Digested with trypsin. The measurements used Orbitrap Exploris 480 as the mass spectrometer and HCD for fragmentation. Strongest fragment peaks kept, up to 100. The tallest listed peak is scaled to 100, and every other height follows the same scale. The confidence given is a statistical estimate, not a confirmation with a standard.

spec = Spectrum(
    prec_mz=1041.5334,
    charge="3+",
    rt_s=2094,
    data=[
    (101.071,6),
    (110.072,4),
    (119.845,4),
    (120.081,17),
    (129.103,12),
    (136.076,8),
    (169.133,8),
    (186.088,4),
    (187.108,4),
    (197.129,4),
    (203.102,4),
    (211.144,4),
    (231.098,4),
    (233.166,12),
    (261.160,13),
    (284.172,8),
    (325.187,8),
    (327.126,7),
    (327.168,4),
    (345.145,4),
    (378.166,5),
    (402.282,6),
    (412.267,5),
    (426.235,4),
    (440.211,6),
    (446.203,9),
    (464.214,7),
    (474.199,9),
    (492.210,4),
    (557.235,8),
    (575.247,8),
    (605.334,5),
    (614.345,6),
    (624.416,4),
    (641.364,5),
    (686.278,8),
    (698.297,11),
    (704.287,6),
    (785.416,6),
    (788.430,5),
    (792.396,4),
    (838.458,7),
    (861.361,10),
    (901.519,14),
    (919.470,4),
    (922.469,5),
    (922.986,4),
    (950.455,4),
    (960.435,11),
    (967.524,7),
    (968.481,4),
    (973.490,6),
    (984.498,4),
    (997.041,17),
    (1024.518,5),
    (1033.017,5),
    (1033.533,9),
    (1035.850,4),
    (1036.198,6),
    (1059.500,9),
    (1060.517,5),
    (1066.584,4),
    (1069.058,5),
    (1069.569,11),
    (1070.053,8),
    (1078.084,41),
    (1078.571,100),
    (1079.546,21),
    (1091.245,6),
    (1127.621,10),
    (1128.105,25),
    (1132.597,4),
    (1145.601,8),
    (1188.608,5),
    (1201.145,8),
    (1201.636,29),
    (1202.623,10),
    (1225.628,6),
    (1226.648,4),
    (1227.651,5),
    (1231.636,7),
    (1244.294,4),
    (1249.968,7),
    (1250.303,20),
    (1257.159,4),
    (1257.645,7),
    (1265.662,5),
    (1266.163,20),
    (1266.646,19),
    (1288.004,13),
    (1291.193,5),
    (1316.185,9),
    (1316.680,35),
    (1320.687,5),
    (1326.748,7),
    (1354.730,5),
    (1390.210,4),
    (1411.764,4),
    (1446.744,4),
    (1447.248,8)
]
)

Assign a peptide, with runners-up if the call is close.
1. ETGGFTEFVPLTFLHENAPLHHMDRVK, 0.90

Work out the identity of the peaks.
1078.084 (y18²⁺), 120.081 (immonium F), 129.103 (y1-H2O), 1069.569 (y18-NH3²⁺), 1127.621 (y19²⁺), 1316.185 (y22²⁺), 474.199 (b5-H2O), 575.247 (b6-H2O), 1201.145 (y20²⁺), 327.126 (b4-H2O), 464.214 (a5), 402.282 (y3), 785.416 (y6), 704.287 (b7-H2O), 1265.662 (y21²⁺), 922.469 (y7), 1069.058 (y18-H2O²⁺), 378.166 (internal FTE), 1132.597 (y9), 1035.850 (p-NH3³⁺), 492.210 (b5), 792.396 (y13²⁺), 345.145 (b4), 231.098 (b2), 1257.159 (y21-NH3²⁺), 203.102 (a2), 110.072 (immonium H), 1446.744 (y12)

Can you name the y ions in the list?
y3, y6, y7, y9, y12, y13, y18, y19, y20, y21 and y22.